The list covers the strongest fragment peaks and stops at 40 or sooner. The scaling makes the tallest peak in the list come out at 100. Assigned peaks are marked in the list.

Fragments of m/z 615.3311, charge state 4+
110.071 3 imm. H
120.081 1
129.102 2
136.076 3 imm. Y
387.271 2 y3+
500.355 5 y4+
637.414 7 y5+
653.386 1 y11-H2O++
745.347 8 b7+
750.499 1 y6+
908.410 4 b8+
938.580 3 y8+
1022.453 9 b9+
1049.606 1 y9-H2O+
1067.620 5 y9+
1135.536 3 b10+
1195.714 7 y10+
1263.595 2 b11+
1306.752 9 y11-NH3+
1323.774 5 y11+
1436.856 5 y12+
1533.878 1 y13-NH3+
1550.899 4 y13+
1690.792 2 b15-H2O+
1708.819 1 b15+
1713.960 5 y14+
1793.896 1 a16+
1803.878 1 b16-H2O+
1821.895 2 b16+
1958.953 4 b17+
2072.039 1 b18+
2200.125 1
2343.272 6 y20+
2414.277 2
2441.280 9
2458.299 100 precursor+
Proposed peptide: DGRTLSDYNIQKESTLHLVLR (confidence 99%)
PTMs: none | Molecular formula: C106H176N32O35 | Precursor error: -0.9 ppm | Bonds covered: 12 of 20 | Measured neutral mass: 2457.295 Da

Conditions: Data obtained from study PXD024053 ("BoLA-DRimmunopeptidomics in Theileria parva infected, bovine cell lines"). The biological material was derived from Bos taurus. No protease was used to prepare these peptides.